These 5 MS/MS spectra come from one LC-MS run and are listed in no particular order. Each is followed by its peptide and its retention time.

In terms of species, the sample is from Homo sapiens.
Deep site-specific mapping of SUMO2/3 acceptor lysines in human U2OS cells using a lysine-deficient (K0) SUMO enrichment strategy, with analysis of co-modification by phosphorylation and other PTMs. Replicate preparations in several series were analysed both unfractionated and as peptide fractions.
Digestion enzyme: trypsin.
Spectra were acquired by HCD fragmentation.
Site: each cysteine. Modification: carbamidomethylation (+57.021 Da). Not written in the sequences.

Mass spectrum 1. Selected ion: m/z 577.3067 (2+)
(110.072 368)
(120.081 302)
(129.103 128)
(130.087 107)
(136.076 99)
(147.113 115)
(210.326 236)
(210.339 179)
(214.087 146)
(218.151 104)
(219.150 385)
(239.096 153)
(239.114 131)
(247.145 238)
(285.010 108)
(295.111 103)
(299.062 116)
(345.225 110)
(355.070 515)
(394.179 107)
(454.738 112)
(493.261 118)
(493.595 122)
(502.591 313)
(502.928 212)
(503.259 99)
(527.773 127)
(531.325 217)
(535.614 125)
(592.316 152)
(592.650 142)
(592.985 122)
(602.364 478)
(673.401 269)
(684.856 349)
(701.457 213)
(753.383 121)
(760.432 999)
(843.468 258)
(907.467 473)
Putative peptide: VFM[Oxidation]SAASVGIR
Certainty: 0.99
Annotation: imm(F) = 120.081 | a2 = 219.150 | b2 = 247.145 | internal-FM[Oxidation] = 295.111 | y3 = 345.225 | b3 = 394.179 | y10²⁺ = 527.773 | y5 = 531.325 | y6 = 602.364 | y7 = 673.401 | y8 = 760.432 | y9-CH4SO = 843.468 | y9 = 907.467
Recorded at 25.0 min

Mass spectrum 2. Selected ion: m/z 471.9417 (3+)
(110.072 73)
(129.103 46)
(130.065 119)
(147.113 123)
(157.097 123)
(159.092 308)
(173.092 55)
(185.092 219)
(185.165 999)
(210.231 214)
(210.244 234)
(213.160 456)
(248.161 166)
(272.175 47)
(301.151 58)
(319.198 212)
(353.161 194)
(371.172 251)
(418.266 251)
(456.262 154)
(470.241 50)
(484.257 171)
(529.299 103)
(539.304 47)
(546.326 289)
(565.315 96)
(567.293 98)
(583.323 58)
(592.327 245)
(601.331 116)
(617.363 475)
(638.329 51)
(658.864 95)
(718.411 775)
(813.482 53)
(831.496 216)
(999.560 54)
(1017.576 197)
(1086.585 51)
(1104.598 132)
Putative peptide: VLPSWLTAQVATK
Certainty: 0.99
Annotation: y1-H2O = 129.103 | y1 = 147.113 | internal-PS-CO = 157.097 | imm(W) = 159.092 | internal-TA = 173.092 | internal-PS = 185.092 | a2 = 185.165 | b2 = 213.160 | y2 = 248.161 | internal-TAQ = 301.151 | y3 = 319.198 | internal-PSW-H2O = 353.161 | internal-PSW = 371.172 | y4 = 418.266 | internal-LPSW = 484.257 | y5-NH3 = 529.299 | y5 = 546.326 | b5-H2O = 565.315 | b5 = 583.323 | y11-H2O²⁺ = 592.327 | y11²⁺ = 601.331 | y6 = 617.363 | y7 = 718.411 | y8-H2O = 813.482 | y8 = 831.496 | y9-H2O = 999.560 | y9 = 1017.576 | y10 = 1104.598
Recorded at 47.0 min

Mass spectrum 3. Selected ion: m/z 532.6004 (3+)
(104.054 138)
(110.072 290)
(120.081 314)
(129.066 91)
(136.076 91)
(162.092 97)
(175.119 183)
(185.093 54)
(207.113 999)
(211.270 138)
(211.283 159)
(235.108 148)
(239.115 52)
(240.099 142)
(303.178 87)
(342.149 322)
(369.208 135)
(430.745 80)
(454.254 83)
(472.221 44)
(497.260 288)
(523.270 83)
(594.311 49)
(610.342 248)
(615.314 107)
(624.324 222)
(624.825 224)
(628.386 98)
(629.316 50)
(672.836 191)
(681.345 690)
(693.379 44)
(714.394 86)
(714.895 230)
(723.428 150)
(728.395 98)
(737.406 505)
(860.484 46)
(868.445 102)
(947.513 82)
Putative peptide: SFNWNSHLIGHQR
Certainty: 0.99
Annotation: imm(H) = 110.072 | imm(F) = 120.081 | y1 = 175.119 | a2 = 207.113 | b2 = 235.108 | y2 = 303.178 | y7²⁺ = 430.745 | y4 = 497.260 | y5 = 610.342 | y10-H2O²⁺ = 615.314 | y10²⁺ = 624.324 | y10²⁺ M+1 = 624.825 | y11-NH3²⁺ = 672.836 | y11²⁺ = 681.345 | y6 = 723.428 | y7 = 860.484 | y8 = 947.513
Recorded at 26.3 min

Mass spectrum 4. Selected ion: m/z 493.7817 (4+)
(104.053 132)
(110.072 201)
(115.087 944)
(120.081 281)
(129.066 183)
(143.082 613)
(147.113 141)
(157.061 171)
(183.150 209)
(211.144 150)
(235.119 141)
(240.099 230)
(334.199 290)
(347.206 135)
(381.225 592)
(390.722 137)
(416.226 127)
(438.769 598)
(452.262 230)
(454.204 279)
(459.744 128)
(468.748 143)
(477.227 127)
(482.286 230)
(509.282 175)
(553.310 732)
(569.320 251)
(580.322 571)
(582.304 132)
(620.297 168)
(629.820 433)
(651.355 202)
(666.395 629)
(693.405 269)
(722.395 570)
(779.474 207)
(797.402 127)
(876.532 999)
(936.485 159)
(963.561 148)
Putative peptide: AAPRAPSALSSSPLLTAPHK
Certainty: 0.99
Annotation: imm(H) = 110.072 | a2 = 115.087 | b2 = 143.082 | y1 = 147.113 | internal-PL-CO = 183.150 | internal-PL = 211.144 | internal-PH = 235.119 | y3 = 381.225 | y8²⁺ = 438.769 | y4 = 452.262 | y9²⁺ = 482.286 | internal-PRAPS = 509.282 | y5 = 553.310 | y11²⁺ = 569.320 | internal-PRAPSA = 580.322 | b7 = 651.355 | y6 = 666.395 | b8 = 722.395 | y7 = 779.474 | y8 = 876.532 | y9 = 963.561
Recorded at 29.2 min

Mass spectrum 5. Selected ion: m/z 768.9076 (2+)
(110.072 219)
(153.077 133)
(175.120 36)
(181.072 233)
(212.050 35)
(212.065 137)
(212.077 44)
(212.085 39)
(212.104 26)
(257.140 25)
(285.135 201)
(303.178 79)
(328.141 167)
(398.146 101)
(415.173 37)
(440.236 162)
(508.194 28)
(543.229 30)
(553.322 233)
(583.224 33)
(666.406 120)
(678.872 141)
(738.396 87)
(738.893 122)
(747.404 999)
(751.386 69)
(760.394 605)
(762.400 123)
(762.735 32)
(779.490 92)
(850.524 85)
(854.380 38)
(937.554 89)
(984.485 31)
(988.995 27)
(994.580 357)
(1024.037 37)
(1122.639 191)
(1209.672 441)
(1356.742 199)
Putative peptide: [Carbamyl]-HFSQGSALILHQR
Certainty: 0.99
Annotation: imm(H) = 110.072 | a1 = 153.077 | y1 = 175.120 | b1 = 181.072 | y2 = 303.178 | b2 = 328.141 | b3 = 415.173 | y3 = 440.236 | b4 = 543.229 | y4 = 553.322 | b5-NH3 = 583.224 | y5 = 666.406 | y12²⁺ = 678.872 | precursor-NH3²⁺ = 760.394 | y6 = 779.490 | y7 = 850.524 | b8-NH3 = 854.380 | y8 = 937.554 | b9 = 984.485 | y9 = 994.580 | y10 = 1122.639 | y11 = 1209.672 | y12 = 1356.742
Recorded at 28.9 min